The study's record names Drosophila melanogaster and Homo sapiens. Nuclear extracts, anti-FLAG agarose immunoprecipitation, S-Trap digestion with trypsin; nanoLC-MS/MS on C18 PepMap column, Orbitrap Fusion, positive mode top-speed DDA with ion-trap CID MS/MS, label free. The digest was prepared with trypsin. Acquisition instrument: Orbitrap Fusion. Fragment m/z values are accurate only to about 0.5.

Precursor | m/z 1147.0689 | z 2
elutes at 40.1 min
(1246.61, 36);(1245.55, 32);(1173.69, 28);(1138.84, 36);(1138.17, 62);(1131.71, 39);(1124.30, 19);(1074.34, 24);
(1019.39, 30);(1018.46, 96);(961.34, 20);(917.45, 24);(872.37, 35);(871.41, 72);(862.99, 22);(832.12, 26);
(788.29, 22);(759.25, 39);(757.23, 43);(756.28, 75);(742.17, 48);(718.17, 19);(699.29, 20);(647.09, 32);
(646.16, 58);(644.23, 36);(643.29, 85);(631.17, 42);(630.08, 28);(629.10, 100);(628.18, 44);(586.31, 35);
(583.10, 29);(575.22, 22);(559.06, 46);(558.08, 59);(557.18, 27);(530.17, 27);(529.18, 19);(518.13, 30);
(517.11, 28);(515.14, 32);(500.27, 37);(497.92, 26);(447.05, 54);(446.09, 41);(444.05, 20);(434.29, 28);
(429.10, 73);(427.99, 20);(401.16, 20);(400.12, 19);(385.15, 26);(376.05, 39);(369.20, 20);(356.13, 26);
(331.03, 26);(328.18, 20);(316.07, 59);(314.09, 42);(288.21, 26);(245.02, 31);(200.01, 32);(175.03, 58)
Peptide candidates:
1. QAMDEAIASMNLFDLGGQLLR (0.99)
PTMs: none
Elemental formula: C98H161N27O32S2
Calculated mass: 2292.1242 Da
Bonds covered: 18 of 20
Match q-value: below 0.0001
Observed mass: 2292.123 Da
What each peak is:
629.10: b6-NH3
1018.46: y9
643.29: y6
756.28: y7
429.10: b4-NH3
871.41: y8
1138.17: p-H2O++
558.08: b5-NH3
646.16: b6
175.03: y1
628.18: b6-H2O
757.23: y7 M+1
314.09: b3-NH3
446.09: b4
759.25: b7
1131.71: y10
644.23: y6 M+1
586.31: y5
872.37: y8 M+1
647.09: b6 M+1
200.01: b2
1245.55: y11
1019.39: y9 M+1
630.08: b6-NH3 M+1
557.18: b5-H2O
288.21: y2
331.03: b3
917.45: b9
575.22: b5
427.99: b4-H2O
401.16: y3
529.18: y4